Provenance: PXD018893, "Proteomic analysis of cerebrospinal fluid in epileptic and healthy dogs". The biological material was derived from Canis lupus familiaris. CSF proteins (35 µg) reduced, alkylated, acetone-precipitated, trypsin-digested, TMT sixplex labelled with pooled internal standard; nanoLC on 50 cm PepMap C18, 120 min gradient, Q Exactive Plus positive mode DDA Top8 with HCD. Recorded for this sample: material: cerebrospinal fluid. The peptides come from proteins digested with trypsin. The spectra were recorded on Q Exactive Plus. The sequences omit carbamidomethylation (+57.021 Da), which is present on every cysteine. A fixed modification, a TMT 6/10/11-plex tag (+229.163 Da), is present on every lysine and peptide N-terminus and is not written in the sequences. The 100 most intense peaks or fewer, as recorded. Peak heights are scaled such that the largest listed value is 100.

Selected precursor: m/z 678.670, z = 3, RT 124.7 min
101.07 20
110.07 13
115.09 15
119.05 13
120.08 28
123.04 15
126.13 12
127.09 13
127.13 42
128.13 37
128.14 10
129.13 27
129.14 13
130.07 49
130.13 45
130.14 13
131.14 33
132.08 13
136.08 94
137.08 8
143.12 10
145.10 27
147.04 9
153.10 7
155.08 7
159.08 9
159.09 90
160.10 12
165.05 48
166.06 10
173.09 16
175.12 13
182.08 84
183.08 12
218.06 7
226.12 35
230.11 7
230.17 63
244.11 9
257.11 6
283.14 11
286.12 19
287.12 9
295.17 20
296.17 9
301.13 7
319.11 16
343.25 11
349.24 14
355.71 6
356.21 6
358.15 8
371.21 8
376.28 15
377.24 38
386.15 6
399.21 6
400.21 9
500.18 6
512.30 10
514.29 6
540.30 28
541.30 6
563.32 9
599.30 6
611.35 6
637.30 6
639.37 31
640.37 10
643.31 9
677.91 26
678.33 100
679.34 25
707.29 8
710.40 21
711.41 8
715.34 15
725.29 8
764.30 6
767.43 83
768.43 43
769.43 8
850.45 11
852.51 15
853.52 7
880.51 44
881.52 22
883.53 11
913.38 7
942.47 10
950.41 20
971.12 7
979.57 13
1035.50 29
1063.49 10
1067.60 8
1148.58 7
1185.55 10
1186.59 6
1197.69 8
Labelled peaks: 182.08 y1 | 500.18 y4 | 725.29 y6 | 377.24 b1 | 540.30 b2 | 639.37 b3 | 710.40 b4 | 767.43 b5 | 880.51 b6 | 979.57 b7 | 707.29 y6-H2O | 764.30 y7-H2O | 349.24 a1 | 127.09 internal-GP-CO | 155.08 internal-GP | 159.08 internal-GT | 218.06 internal-CG | 226.12 internal-PQ | 244.11 internal-WG | 319.11 internal-CGT | 386.15 internal-PQC | 101.07 Imm-Q | 120.08 Imm-F | 136.08 Imm-Y | 159.09 Imm-W | 230.17 intact tag | 126.13 reporter ion | 127.13 reporter ion | 128.13 reporter ion | 128.14 reporter ion | 129.13 reporter ion | 129.14 reporter ion | 130.13 reporter ion | 130.14 reporter ion | 131.14 reporter ion | 137.08 Imm-Y 13C | 160.10 Imm-W 13C | 183.08 y1 13C | 541.30 b2 13C | 640.37 b3 13C | 711.41 b4 13C | 881.52 b6 13C
Best match: FYVAGLVSWGPQCGTY (very high)
Modified residues: only the fixed ones
Chemical formula: C93[13C]4H137N20[15N]O25S
Calculated mass: 2032.9920 Da
Intensity explained: 56%
Bonds covered: 10 of 15
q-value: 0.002
Observed mass: 2032.988 Da
Termini: one end was not made by the enzyme